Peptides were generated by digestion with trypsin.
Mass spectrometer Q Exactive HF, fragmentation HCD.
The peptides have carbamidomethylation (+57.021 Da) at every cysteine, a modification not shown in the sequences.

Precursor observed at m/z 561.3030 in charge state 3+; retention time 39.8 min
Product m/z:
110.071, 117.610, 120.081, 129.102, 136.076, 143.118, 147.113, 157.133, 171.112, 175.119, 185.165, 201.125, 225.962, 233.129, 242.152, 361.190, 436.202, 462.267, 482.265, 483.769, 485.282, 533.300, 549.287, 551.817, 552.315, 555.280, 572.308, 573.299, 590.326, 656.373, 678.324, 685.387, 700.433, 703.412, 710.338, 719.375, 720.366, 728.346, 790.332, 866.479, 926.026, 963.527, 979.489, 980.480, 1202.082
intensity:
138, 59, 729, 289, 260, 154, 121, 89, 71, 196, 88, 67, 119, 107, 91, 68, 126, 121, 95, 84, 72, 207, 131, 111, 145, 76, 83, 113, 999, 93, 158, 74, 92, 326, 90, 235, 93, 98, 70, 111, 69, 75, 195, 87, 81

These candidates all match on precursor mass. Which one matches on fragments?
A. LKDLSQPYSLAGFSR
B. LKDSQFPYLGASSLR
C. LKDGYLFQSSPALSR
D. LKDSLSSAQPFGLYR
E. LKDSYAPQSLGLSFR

Option B. b and y ions matched: 2 for A, 11 for B, 1 for C, 1 for D and 1 for E.

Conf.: 98%
Peak assignments: 120.081 (immonium F), 136.076 (immonium Y), 143.118 (int LG-CO), 171.112 (int LG), 175.119 (y1), 201.125 (int SL), 242.152 (int LGA), 462.267 (y4), 482.265 (y9++), 533.300 (y5), 555.280 (b5-NH3), 572.308 (b5), 573.299 (y6-NH3), 590.326 (y6), 703.412 (y7), 719.375 (b6), 866.479 (y8), 963.527 (y9), 979.489 (b8)